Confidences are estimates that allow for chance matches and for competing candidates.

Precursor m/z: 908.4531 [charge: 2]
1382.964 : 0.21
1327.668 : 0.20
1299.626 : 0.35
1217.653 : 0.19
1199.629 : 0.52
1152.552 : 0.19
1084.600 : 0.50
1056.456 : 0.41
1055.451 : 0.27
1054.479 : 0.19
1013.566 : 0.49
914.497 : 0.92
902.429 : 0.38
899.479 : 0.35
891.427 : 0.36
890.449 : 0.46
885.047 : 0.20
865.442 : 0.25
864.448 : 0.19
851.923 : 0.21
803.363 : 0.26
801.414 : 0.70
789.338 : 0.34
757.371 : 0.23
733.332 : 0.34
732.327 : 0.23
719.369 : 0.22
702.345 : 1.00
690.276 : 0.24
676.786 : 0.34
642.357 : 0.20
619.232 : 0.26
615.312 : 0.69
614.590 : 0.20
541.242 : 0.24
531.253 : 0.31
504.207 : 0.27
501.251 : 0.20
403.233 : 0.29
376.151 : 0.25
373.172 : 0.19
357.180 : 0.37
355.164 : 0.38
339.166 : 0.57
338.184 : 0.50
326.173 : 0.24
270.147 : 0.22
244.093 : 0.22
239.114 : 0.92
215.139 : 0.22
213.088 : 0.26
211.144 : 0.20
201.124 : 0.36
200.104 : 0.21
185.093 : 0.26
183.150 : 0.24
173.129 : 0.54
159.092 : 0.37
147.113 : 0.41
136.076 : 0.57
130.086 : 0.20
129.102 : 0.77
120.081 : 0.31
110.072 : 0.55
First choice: IPDYQDAVIVSPDAGGAK
Conf.: 90%
Modified residues: none
Molecular formula: C80H126N20O28
Error: -7.4 ppm
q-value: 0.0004
Protein's organism: Saccharomyces cerevisiae
Measured neutral mass: 1814.892 Da
Order not shown by the fragments: Y4-Q5, P12-D13, A14-A17
Marked peaks: 702.345 = y8, 914.497 = y10, 129.102 = y1-H2O, 801.414 = y9, 615.312 = y7, 136.076 = Y immonium, 1199.629 = y13, 1084.600 = y12, 1013.566 = y11, 147.113 = y1, 902.429 = b8, 201.124 = y2-NH3, 403.233 = y5, 803.363 = b7, 376.151 = int PDY, 326.173 = b3, 183.150 = a2, 690.276 = int PDYQDA, 732.327 = b6, 244.093 = int DAG, 851.923 = y17(2+), 211.144 = b2, 130.086 = y1-NH3

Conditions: The sample was prepared from Saccharomyces cerevisiae. Protease used: trypsin. Peptides were fragmented with HCD and the spectra were recorded on Q Exactive HF.